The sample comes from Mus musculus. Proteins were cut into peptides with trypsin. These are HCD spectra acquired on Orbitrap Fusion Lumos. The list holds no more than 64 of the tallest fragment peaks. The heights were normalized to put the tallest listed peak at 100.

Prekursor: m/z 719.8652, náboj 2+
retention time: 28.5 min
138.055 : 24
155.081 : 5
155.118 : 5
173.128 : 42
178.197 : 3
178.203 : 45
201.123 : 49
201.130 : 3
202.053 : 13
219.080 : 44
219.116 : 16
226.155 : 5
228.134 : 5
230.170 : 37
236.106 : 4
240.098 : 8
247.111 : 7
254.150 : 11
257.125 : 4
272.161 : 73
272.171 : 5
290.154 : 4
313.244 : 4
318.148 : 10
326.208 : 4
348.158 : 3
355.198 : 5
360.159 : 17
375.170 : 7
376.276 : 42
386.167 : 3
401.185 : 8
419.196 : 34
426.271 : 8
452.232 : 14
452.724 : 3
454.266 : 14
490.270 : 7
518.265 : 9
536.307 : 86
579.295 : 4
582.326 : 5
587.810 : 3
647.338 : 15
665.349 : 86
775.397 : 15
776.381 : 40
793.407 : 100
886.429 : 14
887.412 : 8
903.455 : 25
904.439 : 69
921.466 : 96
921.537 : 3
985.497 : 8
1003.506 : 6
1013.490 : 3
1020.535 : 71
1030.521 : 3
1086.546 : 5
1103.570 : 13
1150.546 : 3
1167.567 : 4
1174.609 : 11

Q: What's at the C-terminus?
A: It is lysine (K).

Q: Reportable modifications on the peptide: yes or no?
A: Yes, the peptide bears oxidation on M4, carbamidomethylation on C9 and a TMT 6/10/11-plex tag on K10.

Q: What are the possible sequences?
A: SLAM[Oxidation]VQQEC[Carbamidomethyl]K[TMT6plex]
Confidence: firm

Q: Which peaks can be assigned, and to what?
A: 173.13 a2; 201.12 b2; 219.08 AM[Oxidation] internal; 219.12 M[Oxidation]V-CO internal; 228.13 VQ internal; 230.17 whole tag; 247.11 M[Oxidation]V internal; 254.15 b3-H2O; 257.13 QQ internal; 272.16 b3; 318.15 AM[Oxidation]V internal; 355.20 b4-CH4SO; 375.17 M[Oxidation]VQ internal; 376.28 y1; 386.17 QQE internal; 401.19 b4-H2O; 419.20 b4; 452.23 y5-H2O 2+; 452.72 y5-NH3 2+; 454.27 b5-CH4SO; 490.27 a5; 518.27 b5; 536.31 y2; 582.33 b6-CH4SO; 647.34 y3-H2O; 665.35 y3; 775.40 y4-H2O; 776.38 y4-NH3; 793.41 y4; 903.46 y5-H2O; 904.44 y5-NH3; 921.47 y5; 1003.51 y6-NH3; 1020.54 y6; 1103.57 y7-CH4SO; 1150.55 y7-NH3; 1167.57 y7; 1174.61 y8-CH4SO

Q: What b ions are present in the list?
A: b2, b3, b4 and b5.

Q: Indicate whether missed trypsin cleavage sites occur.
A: No.

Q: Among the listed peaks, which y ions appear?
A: y1, y2, y3, y4, y5, y6 and y7.